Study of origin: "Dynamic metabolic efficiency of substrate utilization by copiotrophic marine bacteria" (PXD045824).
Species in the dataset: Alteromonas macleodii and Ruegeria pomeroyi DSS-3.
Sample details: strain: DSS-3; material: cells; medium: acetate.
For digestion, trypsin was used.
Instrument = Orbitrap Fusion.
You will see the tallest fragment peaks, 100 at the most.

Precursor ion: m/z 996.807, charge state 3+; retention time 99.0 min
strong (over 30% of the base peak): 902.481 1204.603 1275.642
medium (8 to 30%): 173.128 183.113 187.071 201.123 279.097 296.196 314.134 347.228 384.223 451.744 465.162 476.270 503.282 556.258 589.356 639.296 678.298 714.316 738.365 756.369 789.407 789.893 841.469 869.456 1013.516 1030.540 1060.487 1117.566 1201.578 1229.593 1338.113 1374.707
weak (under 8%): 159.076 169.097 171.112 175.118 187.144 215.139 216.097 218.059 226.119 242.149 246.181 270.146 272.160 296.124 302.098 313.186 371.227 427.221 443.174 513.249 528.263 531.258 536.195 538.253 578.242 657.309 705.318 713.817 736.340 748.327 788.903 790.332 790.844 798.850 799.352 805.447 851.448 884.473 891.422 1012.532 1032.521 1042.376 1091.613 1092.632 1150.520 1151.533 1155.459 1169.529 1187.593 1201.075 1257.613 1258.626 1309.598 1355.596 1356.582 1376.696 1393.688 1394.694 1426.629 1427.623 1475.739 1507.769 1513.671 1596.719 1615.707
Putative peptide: VTIGC(cam)GPAIYDADASTVASSQPSELETVK plus a sodium ion in place of a proton (+21.982 Da), site not determined
Confidence: 90%
Not ruled out: n/a
Taxon: Ruegeria pomeroyi
Measured neutral mass: 2987.399 Da
Fragment ions:
159.076 → int(AS)
169.097 → int(PA)
171.112 → int(IG)
173.128 → a2
183.113 → b2-H2O
187.071 → int(AD)
187.144 → int(TI-CO)
201.123 → b2
215.139 → int(TI)
216.097 → int(SQ)
218.059 → int(GC(cam))
226.119 → int(QP)
246.181 → y2
272.160 → int(TIG)
296.124 → int(PSE-H2O)
296.196 → b3-H2O
314.134 → int(PSE)
347.228 → y3
371.227 → b4
427.221 → int(PSEL)
451.744 → y8++
476.270 → y4
513.249 → b5-H2O
531.258 → b5
556.258 → int(PSELE)
589.356 → y5
657.309 → int(PSELET)
738.365 → b8-H2O
756.369 → b8
851.448 → b9-H2O
869.456 → b9
884.473 → y8-H2O
902.481 → y8
1012.532 → y9-H2O
1013.516 → y9-NH3
1030.540 → y9
1032.521 → b10
1060.487 → y20++
1117.566 → y10
1169.529 → b11
1201.075 → y23++
1201.578 → y23++ 13C
1204.603 → y11
1229.593 → y24++
1258.626 → y12-NH3
1275.642 → y12
1309.598 → y25++
1338.113 → y26++
1355.596 → b13
1374.707 → y13
1426.629 → b14
1427.623 → b14 13C
1475.739 → y14
1513.671 → b15